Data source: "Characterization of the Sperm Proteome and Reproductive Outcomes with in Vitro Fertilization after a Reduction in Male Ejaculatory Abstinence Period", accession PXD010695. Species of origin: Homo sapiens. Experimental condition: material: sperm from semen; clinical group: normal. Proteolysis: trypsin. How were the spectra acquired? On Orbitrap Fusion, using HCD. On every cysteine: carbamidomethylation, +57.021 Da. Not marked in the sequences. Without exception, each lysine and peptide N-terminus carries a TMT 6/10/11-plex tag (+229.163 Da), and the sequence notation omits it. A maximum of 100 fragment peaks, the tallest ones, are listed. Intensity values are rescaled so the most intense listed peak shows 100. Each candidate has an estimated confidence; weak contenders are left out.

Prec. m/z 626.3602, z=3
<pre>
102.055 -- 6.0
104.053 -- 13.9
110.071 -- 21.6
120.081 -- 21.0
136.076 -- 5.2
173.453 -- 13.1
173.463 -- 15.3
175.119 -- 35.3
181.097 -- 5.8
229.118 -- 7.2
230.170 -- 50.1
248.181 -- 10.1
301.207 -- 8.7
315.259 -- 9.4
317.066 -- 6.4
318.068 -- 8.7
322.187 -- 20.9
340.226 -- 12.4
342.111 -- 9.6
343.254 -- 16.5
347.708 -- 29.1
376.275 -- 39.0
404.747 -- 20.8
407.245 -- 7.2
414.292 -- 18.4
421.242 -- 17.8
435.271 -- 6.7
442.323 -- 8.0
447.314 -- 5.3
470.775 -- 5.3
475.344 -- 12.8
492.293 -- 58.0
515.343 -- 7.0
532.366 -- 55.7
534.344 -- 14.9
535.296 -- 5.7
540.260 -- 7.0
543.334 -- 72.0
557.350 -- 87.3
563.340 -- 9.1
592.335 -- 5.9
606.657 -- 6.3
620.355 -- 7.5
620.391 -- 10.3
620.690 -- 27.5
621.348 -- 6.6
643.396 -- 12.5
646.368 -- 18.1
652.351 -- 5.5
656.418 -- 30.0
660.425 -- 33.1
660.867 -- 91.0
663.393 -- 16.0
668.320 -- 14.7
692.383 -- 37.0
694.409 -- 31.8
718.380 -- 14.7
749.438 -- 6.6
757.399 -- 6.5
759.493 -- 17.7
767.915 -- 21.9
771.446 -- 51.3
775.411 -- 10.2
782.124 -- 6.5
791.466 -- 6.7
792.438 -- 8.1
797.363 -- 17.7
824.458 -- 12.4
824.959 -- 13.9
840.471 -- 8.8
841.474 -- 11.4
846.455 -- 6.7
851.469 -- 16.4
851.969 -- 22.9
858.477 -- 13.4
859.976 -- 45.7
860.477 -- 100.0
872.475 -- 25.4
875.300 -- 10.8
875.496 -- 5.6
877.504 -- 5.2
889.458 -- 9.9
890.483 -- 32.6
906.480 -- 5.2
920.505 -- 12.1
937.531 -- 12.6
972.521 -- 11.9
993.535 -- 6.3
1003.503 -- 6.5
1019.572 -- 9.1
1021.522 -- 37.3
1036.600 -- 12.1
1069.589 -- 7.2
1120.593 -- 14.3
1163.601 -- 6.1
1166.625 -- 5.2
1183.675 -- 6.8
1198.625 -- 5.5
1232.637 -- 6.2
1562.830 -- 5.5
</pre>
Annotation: 660.867 [y8^2], 557.350 [b3], 230.170 [intact tag], 175.119 [y1], 694.409 [b4], 347.708 [b4^2], 620.690 [parent-17^3], 767.915 [y10^2], 110.071 [immonium H], 120.081 [immonium F], 404.747 [y4^2], 421.242 [b5^2], 343.254 [b1], 718.380 [y9^2], 937.531 [y5], 340.226 [y3^2], 1036.600 [y6], 920.505 [y5-17], 841.474 [b5], 315.259 [a1], 1019.572 [y6-17], 442.323 [b2], 620.355 [parent-18^3], 1069.589 [b7], 1183.675 [y7], 791.466 [y4-17], 102.055 [immonium E], 592.335 [y7^2], 535.296 [b7^2], 1198.625 [b8], 652.351 [y8-17^2], 470.775 [b6^2]
Peptide matches: {"LVN[Deamidated]HFVEEFKR": "almost certain, 99%"}
Mods: deamidation on N3
Formula: C82[13C]8H139N19[15N]2O22
Explained intensity: 35%
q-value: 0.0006
Taxon: Homo sapiens
Neutral mass: 1876.059 Da
Order not fixed by the main ion series: F9-K10